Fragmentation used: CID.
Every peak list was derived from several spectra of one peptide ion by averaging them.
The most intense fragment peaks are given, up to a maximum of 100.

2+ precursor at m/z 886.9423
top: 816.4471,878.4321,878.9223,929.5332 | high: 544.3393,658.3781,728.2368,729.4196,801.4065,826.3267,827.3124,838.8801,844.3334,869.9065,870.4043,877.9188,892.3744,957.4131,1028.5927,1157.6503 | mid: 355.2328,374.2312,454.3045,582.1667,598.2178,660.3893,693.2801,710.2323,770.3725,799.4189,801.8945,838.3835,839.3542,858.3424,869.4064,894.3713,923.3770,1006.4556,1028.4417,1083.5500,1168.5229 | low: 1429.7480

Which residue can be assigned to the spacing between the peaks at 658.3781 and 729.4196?
The separation is 71.0415, consistent with alanine (A) at residue mass 71.0371.

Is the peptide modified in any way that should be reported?
No, nothing to report.

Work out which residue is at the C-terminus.
K (lysine).

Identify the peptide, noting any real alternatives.
* GNGDGTNEVLSANLGNLK (0.99)

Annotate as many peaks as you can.
374.2312 is y3, 544.3393 is y5, 658.3781 is y6, 729.4196 is y7, 816.4471 is y8, 929.5332 is y9, 1028.5927 is y10, 1157.6503 is y11, 1429.7480 is y14, 801.4065 is y16^2+, 844.3334 is b9, 957.4131 is b10, 799.4189 is y8-17, 598.2178 is b7-18, 728.2368 is b8-17, 826.3267 is b9-18, 827.3124 is b9-17, 877.9188 is precursor-18^2+, 878.4321 is precursor-17^2+, 801.8945 is y16^2+ iso1, 878.9223 is precursor-17^2+ iso1